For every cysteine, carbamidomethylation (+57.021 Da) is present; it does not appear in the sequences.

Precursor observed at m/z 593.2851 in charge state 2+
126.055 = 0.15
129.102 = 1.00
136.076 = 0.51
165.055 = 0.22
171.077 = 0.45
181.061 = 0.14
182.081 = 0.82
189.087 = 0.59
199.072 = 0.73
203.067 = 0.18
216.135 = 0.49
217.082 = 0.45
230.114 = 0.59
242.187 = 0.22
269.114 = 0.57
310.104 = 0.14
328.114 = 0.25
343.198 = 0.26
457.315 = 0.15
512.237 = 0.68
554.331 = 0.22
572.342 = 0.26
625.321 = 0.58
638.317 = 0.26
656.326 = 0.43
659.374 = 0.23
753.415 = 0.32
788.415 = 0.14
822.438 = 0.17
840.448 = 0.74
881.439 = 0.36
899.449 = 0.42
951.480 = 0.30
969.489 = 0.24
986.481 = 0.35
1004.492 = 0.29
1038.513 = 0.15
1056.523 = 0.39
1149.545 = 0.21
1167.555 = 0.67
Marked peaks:
136.08  Imm-Y
182.08  y1
189.09  a2
199.07  b2-H2O
203.07  internal DS
216.14  internal SK
217.08  b2
242.19  internal KL
269.11  y2
328.11  b3-H2O
457.32  internal SKLK
512.24  y4
625.32  y5
656.33  b6-H2O
753.42  y6
822.44  y7-H2O
840.45  y7
899.45  b8-H2O
951.48  y8-H2O
969.49  y8
986.48  b9-H2O
1004.49  b9
1038.51  y9-H2O
1056.52  y9
Hits:
- ESESKLKDSY (0.99)
Calculated monoisotopic mass: 1184.5561 Da; Error: -0.4 ppm; Intensity explained: 65%; Cleavages seen: 8 of 9; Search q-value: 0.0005

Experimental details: The origin of the sample is Caenorhabditis elegans. Sample conditions: strain: syp-4::ha(ie29); gfp::cosa-1(meIs8); genotype: HA-tagged SYP-4, GFP-tagged COSA-1; material: meiotic nuclei from germline; time: young adult (48 hours after L1); medium: peptone-enriched nematode growth medium with E. coli OP50; treatment: bait: anti-HA antibody (SYP-4::HA); extract: anti-HA immunoprecipitation, in-gel digestion. The proteins had been digested by chymotrypsin.